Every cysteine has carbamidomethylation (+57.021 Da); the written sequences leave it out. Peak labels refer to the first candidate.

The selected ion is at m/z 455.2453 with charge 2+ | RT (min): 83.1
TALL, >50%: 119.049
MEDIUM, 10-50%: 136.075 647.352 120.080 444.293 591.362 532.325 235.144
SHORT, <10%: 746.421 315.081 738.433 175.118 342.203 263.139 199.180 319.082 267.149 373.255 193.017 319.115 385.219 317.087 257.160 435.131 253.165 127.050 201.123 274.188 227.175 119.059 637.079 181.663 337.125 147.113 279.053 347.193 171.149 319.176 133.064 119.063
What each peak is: y4 = 532.325, y6 = 746.421, b2 = 263.139, b5 = 647.352, a2 = 235.144, int. DLR = 385.219, imm(F) = 120.080, imm(Y) = 136.075
Hits:
1) YVDLRPF (prob. 90%)
Mods: none
Molecular formula: C44H64N10O11
Theoretical neutral mass: 908.4756 Da
Precursor error: +0.5 ppm
Bond coverage: 4 of 6
Protein match: Uncharacterized protein Rv2411c (Rv2411c, P9WLA9)
Location: 451-457
Peptide ends: one end was not made by the enzyme

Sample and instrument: Species sampled: Mycobacterium tuberculosis H37Rv. Peptides were generated by digestion with trypsin. The data come from Orbitrap Eclipse.